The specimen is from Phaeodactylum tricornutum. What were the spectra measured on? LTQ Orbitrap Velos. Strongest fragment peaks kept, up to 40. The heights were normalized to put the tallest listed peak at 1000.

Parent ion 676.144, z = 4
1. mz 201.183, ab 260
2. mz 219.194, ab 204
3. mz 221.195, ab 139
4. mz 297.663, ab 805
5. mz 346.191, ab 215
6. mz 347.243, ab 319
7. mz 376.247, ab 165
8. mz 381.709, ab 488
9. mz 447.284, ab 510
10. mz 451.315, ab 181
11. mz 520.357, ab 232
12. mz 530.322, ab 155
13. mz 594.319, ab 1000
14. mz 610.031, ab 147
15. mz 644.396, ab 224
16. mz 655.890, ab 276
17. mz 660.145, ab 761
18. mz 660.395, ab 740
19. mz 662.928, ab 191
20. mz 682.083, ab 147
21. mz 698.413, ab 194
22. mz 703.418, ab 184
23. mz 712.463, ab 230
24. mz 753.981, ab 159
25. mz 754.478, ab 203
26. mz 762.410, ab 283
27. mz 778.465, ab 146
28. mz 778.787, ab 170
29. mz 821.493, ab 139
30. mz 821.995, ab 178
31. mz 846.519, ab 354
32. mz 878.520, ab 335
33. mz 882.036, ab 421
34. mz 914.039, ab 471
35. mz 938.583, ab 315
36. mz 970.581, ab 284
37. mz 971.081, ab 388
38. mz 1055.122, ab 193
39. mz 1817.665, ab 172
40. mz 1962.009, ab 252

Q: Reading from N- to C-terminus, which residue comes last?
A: Lysine, written K.

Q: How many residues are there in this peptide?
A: Peptide length = 17 residues.

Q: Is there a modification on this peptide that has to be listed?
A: Yes. Modification list: an iTRAQ 8-plex tag on the N-terminus, oxidation on M3, oxidation on M10, an iTRAQ 8-plex tag on K15 and an iTRAQ 8-plex tag on K17.

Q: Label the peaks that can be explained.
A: 451.315: y1 +K[iTRAQ8plex], 520.357: y3²⁺ +K[iTRAQ8plex]R, 347.243: y3³⁺, 662.928: y6²⁺ +IGD, 712.463: y7²⁺ +V, 821.493: y9²⁺ +AM[Oxidation], 878.520: y10²⁺ +N, 914.039: y11²⁺ +A, 970.581: y12²⁺ +L, 703.418: y14³⁺ +PA, 376.247: b1 +[iTRAQ8plex]-A, 447.284: b2 +A, 594.319: b3 +M[Oxidation], 762.410: b5 +PA, 846.519: y10-CH4SO²⁺, 882.036: y11-CH4SO²⁺, 938.583: y12-CH4SO²⁺, 530.322: b3-CH4SO, 698.413: b5-CH4SO, 660.145: precursor-CH4SO⁴⁺, 660.395: precursor-CH4SO⁴⁺ 13C, 821.995: y9²⁺ 13C, 971.081: y12²⁺ 13C

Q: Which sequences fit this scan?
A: [iTRAQ8plex]-AAM[Oxidation]PALANAM[Oxidation]VIGDK[iTRAQ8plex]RK[iTRAQ8plex]
Certainty: 99%

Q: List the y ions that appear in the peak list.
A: y1, y3, y6, y7, y9, y10, y11, y12 and y14.

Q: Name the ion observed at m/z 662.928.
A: The peak at m/z 662.928 belongs to y6²⁺, i.e. the last 6 residues (IGDKRK), charge 2+.